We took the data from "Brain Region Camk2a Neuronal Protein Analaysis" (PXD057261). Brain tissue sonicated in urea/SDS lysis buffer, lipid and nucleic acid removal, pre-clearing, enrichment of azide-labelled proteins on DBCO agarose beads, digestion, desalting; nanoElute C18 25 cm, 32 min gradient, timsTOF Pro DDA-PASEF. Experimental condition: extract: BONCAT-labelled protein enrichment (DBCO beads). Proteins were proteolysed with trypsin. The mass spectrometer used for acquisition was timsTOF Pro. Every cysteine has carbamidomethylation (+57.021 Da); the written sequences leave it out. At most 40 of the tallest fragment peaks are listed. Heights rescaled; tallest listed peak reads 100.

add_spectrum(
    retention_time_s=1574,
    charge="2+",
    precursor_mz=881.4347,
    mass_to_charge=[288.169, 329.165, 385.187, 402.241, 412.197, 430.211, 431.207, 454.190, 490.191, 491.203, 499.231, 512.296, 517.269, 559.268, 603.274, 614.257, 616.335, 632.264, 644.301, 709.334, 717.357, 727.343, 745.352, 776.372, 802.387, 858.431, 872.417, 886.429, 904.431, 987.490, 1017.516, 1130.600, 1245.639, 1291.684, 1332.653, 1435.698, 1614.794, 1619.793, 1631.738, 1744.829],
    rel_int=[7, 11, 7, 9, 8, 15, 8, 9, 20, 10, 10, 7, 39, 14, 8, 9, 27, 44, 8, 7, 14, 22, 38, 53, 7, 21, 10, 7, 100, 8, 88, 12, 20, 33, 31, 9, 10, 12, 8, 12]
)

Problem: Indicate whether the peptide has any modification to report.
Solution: No.

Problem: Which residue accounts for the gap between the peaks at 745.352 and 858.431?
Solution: Peak-to-peak difference 113.079; matches leucine or isoleucine (L/I), residue mass 113.084.

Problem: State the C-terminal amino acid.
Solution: Arginine, R.

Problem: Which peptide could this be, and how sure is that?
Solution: AAWTSDIIQCVDNIR [0.99]

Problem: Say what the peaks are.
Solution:
y3 402.241
y4 517.269
y5 616.335
y6 776.372
y7 904.431
y8 1017.516
y9 1130.600
y10 1245.639
y11 1332.653
y12++ 717.357
y13 1619.793
b3 329.165
b4 430.211
b6 632.264
b7 745.352
b8 858.431
y7-H2O 886.429
b4-H2O 412.197
b5-H2O 499.231
b6-H2O 614.257
b7-H2O 727.343
prec-H2O++ 872.417
internal WTSD 490.191

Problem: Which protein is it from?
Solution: Ras-specific guanine nucleotide-releasing factor 1 (Rasgrf1, P27671), residues 577 to 591.